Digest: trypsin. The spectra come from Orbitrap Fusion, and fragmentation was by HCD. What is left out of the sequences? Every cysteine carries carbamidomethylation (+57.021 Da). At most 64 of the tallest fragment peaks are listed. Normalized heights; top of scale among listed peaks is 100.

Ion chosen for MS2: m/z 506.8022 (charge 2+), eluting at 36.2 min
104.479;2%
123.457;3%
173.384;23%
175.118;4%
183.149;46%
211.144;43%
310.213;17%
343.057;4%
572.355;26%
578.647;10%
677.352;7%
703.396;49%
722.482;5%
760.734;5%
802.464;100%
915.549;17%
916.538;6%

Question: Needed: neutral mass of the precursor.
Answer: The value is 1011.590 Da, the product of (m/z − 1.00728) and 2.

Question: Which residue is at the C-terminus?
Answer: Arginine, R.

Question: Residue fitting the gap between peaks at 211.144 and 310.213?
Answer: Delta = 99.069; match: valine (V) (residue mass 99.068).

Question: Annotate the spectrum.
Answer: 175.118 -> y1 | 572.355 -> y5 | 703.396 -> y6 | 802.464 -> y7 | 915.549 -> y8 | 211.144 -> b2 | 310.213 -> b3 | 183.149 -> a2

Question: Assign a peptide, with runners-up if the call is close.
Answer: PIVMGILNR (prob. 99%)

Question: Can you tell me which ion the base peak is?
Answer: Assignment for m/z 802.464: y7, i.e. the last 7 residues (VMGILNR), charge 1+.

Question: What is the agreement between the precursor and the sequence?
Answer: Theory gives m/z 506.8022; the error is then -0.1 ppm.

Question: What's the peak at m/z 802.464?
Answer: m/z 802.464 represents y7, namely the last 7 residues (VMGILNR), charge 1+.

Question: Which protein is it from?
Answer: Dihydropteroate synthase (folP2, A0A0D8FU35), residues 16 to 24.